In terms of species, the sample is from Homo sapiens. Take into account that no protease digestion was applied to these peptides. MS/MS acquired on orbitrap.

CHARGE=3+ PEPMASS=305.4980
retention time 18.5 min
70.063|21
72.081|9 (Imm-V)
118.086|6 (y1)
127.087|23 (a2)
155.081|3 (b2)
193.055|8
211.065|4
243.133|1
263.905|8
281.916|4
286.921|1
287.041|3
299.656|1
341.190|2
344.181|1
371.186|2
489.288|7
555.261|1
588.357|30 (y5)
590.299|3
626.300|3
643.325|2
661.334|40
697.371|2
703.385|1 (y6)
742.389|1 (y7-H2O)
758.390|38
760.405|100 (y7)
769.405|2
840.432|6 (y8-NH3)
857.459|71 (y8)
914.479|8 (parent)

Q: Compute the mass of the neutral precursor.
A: 913.472 Da, from (m/z − 1.00728) × 3.

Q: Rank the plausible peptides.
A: GPGDRRSAV (confidence 99%)

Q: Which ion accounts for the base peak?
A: That's y7 at m/z 760.405, in other words the last 7 residues (GDRRSAV), charge 1+.

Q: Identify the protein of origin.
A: DDB1- and CUL4-associated factor 6 (DCAF6, Q58WW2), residues 672 to 680.

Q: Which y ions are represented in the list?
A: y1, y5, y6, y7 and y8.

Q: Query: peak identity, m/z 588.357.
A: For m/z 588.357, the assignment is y5: the last 5 residues (RRSAV), charge 1+.